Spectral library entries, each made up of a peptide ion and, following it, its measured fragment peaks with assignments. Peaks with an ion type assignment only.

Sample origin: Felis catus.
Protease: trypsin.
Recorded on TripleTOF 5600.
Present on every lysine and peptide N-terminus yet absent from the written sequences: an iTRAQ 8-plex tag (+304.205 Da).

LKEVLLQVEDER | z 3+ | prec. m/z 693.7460
158.091 6 y1-NH3
175.118 29 y1
286.147 7 y2-H2O
287.132 6 y2-NH3
304.161 100 y2
418.294 26 b1
419.191 11 y3
548.234 6 y4
775.370 11 y6
850.581 8 b2
888.442 11 y7
888.531 9 b10++
979.630 24 b3
1001.537 23 y8
1078.712 15 b4
1100.589 9 y9
1191.801 7 b5
1229.626 11 y10
1304.857 7 b6
1432.925 11 b7
2079.221 40 prec
Match probability: 99%

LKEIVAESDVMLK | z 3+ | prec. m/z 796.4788
418.303 55 b1
451.319 100 y1
564.407 22 y2
631.908 17 b6++
695.440 12 y3
696.446 21 b7++
794.495 16 y4
850.597 20 b2
979.641 17 b3
996.590 15 y6
1092.713 62 b4
1191.789 40 b5
1196.661 12 y8
1593.911 51 b9
1693.013 23 b10
Match probability: 99%

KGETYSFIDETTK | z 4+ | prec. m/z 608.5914
136.076 48 Y immonium
451.318 100 y1
552.360 28 y2
653.414 9 y3
711.388 13 b7++
737.523 11 b1
825.441 10 b9++
897.492 10 y5
923.577 21 b3
1006.607 11 b4-H2O
1024.612 12 b4
1187.693 15 b5
1256.700 34 b6-H2O
1274.718 23 b6
Match probability: 99%

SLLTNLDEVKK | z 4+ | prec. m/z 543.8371
305.210 12 tag ion
392.242 74 b1
451.317 76 y1
477.333 30 a2
487.319 46 b2-H2O
505.326 100 b2
590.418 11 a3
618.416 15 b3
701.452 16 b4-H2O
719.464 10 b4
833.502 21 b5
883.625 13 y2
982.679 10 y3
1111.734 9 y4
1226.760 19 y5
Match probability: 99%

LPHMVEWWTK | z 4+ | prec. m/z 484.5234
104.052 5 M immonium
110.071 38 H immonium
159.091 88 W immonium
207.123 10 int. PH-CO
235.118 19 int. PH
305.211 12 tag ion
366.158 5 int. PHM
390.294 8 a1
418.293 100 b1
451.312 35 y1
515.349 14 b2
534.359 5 y2-H2O
594.265 3 int. PHMVE
624.410 19 a3
652.408 12 b3
755.449 4 a4
783.455 16 b4
854.518 4 a5
882.520 6 b5
983.565 4 a6
1011.554 13 b6
Match probability: 99%

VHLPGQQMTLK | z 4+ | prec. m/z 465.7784
101.072 10 Q immonium
104.053 14 M immonium
110.072 73 H immonium
271.171 24 b2++
283.141 35 int. PGQ
305.211 78 tag ion
404.280 84 b1
451.317 100 y1
513.337 13 a2
532.808 10 b7++
541.344 56 b2
564.408 20 y2
626.435 14 a3
654.426 55 b3
665.461 9 y3
808.497 8 b5
936.557 17 b6
Match probability: 99%